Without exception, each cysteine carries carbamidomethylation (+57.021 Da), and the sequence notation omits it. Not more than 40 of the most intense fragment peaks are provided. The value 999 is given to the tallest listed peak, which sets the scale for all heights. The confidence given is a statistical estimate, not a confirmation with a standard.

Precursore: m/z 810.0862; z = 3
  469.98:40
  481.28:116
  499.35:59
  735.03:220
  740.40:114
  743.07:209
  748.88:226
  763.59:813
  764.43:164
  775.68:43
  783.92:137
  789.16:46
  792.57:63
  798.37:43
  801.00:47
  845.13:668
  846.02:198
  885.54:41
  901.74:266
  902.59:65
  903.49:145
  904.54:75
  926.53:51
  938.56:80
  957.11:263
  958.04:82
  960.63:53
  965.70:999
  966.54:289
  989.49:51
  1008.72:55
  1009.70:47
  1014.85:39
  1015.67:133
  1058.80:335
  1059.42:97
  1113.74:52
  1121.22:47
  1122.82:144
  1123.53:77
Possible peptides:
1. AIQSVQLYGPTNFAPCINHVAK 90%
Modifications: only the fixed ones
Chemical formula: C109H170N30O31S
Calculated monoisotopic mass: 2427.2369 Da
Precursor mass error: -0.1 ppm
Cleavages seen: 8 of 21
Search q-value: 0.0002
Observed mass: 2427.237 Da
Annotation: [(469.98, "y8++"), (481.28, "b5-H2O"), (499.35, "b5"), (735.03, "y13++"), (740.40, "b7"), (748.88, "y20+++"), (763.59, "y14++"), (845.13, "y15++"), (885.54, "b8-H2O"), (901.74, "y16++"), (903.49, "b8"), (904.54, "b8 13C"), (938.56, "y8"), (960.63, "b9"), (965.70, "y17++"), (1058.80, "y19++"), (1113.74, "y20-H2O++"), (1122.82, "y20++")]

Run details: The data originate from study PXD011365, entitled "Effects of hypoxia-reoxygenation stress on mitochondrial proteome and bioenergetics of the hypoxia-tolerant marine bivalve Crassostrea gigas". The biological source of the sample is Magallana gigas. Peptides were produced with trypsin as the protease. MS2 resolution: low (0.5 m/z tolerance).